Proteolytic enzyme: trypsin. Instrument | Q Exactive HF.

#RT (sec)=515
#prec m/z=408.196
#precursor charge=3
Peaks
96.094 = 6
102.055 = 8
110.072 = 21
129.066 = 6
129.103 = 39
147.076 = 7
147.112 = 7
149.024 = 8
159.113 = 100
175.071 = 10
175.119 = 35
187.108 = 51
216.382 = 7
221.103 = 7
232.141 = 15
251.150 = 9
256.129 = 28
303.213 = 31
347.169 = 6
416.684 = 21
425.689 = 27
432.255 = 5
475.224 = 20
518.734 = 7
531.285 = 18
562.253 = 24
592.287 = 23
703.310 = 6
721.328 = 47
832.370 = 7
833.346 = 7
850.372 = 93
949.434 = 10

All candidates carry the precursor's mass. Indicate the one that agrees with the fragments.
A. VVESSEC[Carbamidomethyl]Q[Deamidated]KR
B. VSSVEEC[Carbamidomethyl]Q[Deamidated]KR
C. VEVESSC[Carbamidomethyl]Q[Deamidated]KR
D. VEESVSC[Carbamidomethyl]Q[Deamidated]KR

VSSVEEC[Carbamidomethyl]Q[Deamidated]KR, labeled B. Matched b and y ions stand at 6 for A, 12 for B, 5 for C and 5 for D.

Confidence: 99%
Peak annotations: 102.06 Imm-E, 147.08 internal SS-CO, 159.11 a2, 175.07 internal SS, 175.12 y1, 187.11 b2, 256.13 b3-H2O, 303.21 y2, 416.68 y6-H2O^2, 425.69 y6^2, 432.26 y3, 475.22 y7^2, 518.73 y8^2, 562.25 y9^2, 592.29 y4, 703.31 y5-H2O, 721.33 y5, 832.37 y6-H2O, 833.35 y6-NH3, 850.37 y6, 949.43 y7